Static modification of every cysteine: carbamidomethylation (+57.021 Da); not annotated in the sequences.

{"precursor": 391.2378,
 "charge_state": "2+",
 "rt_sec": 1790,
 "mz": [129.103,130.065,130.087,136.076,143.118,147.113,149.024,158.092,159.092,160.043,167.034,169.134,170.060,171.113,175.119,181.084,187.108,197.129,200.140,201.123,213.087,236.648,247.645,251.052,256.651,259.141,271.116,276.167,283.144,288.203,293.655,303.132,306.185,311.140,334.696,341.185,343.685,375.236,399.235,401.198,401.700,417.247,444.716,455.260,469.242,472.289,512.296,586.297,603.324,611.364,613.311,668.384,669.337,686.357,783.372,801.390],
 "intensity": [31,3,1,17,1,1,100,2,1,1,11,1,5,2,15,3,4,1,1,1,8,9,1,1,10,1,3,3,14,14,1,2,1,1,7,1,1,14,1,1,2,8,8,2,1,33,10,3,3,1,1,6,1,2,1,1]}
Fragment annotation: 175.119 is y1; 288.203 is y2; 375.236 is y3; 512.296 is y4; 256.651 is y4++; 334.696 is y6++; 668.384 is y6; 158.092 is y1-NH3; 171.113 is b2; 611.364 is y5; 306.185 is y5++; 247.645 is y4-H2O++; 143.118 is a2
Rank 1: LGVHSLR
Assignment confidence: 0.99
Modified residues: none; Calculated monoisotopic mass: 780.4606 Da; Backbone bonds with an ion: 6 of 6; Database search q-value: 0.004; Organism: Homo sapiens; Order taken from the database: none

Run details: Sampled organism(s): Homo sapiens. Sample details: material: lens fiber cells; extract: urea-insoluble fraction. Digestion of the proteins employed trypsin. MS/MS on Q Exactive, fragmentation by HCD.